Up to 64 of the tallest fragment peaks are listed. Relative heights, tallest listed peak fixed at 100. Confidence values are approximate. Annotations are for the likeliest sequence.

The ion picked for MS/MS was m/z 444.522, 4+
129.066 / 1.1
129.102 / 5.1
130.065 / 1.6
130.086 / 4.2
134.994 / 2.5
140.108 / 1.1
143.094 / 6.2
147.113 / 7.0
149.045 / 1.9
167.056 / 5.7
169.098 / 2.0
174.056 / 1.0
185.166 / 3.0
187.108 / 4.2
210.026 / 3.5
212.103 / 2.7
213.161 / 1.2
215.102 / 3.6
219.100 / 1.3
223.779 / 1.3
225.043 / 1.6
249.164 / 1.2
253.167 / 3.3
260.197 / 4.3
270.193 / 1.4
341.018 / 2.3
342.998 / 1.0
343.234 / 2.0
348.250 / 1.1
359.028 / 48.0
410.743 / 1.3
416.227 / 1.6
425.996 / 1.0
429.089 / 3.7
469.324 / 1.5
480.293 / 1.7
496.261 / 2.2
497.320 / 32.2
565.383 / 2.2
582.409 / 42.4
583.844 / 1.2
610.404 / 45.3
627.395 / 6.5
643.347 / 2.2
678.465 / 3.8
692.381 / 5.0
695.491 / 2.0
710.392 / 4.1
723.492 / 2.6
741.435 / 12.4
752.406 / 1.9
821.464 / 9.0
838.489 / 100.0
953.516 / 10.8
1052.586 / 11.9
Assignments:
- y1 +K, 147.11
- y3 +PV, 343.23
- y5 +QR, 627.40
- y6 +N, 741.44
- y7 +P, 838.49
- y8 +D, 953.52
- y9 +V, 1052.59
- b2 +LR, 270.19
- b4 +LN, 497.32
- b4^2, 249.16
- b5 +L, 610.40
- b6 +I, 723.49
- y1-18, 129.10
- y1-17, 130.09
- y7-17, 821.46
- b2-17, 253.17
- b4-17, 480.29
- a4, 469.32
- a5, 582.41
- a6, 695.49
- internal IV-28, 185.17
- internal VD-28, 187.11
- internal PN, 212.10
- internal IV, 213.16
- internal VD, 215.10
- internal PNQR, 496.26
- internal PNQRPV, 692.38
Candidate peptides:
  LRLNLIVDPNQRPVK, 0.99
Modifications: none; Formula: C79H139N25O21; Explained intensity: 75%; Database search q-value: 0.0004; From protein: RNA annealing protein YRA1 (YRA1, Q12159); Protein's organism: Saccharomyces cerevisiae; Order taken from the database: L1-R2, L3-N4, Q11-R12, P13-V14

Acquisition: Species in the dataset: Chlamydomonas reinhardtii and Saccharomyces cerevisiae. The enzyme used for digestion was trypsin. Instrument used: Q Exactive HF. Peaks come from MaxQuant's processed lists, in which most multiply charged fragments are given as 1+.